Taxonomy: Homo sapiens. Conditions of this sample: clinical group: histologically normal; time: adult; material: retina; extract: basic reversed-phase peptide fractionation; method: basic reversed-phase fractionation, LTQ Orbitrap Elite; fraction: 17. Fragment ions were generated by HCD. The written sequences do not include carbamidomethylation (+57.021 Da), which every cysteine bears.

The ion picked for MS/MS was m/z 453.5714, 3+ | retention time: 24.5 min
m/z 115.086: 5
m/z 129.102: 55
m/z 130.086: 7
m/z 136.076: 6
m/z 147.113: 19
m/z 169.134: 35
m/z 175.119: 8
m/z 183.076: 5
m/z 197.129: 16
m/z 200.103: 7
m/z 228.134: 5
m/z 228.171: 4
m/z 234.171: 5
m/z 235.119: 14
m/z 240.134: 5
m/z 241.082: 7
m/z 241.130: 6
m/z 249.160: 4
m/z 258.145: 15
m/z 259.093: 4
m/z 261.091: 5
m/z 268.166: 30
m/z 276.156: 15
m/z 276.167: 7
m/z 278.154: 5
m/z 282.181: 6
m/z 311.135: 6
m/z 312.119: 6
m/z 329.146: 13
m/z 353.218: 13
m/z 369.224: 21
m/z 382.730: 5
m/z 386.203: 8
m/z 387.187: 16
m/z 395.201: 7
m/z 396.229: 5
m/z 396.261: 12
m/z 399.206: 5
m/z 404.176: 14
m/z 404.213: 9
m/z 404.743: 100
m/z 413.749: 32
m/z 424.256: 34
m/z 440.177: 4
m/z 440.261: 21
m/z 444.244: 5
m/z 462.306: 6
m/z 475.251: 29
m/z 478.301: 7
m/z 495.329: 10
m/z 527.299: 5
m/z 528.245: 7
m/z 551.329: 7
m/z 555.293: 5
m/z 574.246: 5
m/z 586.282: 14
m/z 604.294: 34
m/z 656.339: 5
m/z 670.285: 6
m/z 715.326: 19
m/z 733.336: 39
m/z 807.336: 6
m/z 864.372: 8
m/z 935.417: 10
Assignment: VKPVAMEEAQEK
Estimated probability: 99%
Close rivals: none
Mods: none; Precursor error: +0.9 ppm; Matched intensity: 45%; Protein: S-arrestin (SAG, P10523); Position in protein: 260-271; Species: Homo sapiens; Residues whose order the peaks leave open: V1-K2, P3-V4
Ions assigned: 147.11 -> y1; 276.16 -> y2; 404.21 -> y3; 475.25 -> y4; 604.29 -> y5; 733.34 -> y6; 864.37 -> y7; 935.42 -> y8; 228.17 -> b2; 495.33 -> b5; 129.10 -> y1-18; 130.09 -> y1-17; 258.15 -> y2-18; 386.20 -> y3-18; 387.19 -> y3-17; 586.28 -> y5-18; 715.33 -> y6-18; 478.30 -> b5-17; 268.17 -> internal-PVA; 311.14 -> internal-EAQ-18; 329.15 -> internal-EAQ; 396.26 -> internal-KPVA; 399.21 -> internal-PVAM; 528.25 -> internal-PVAME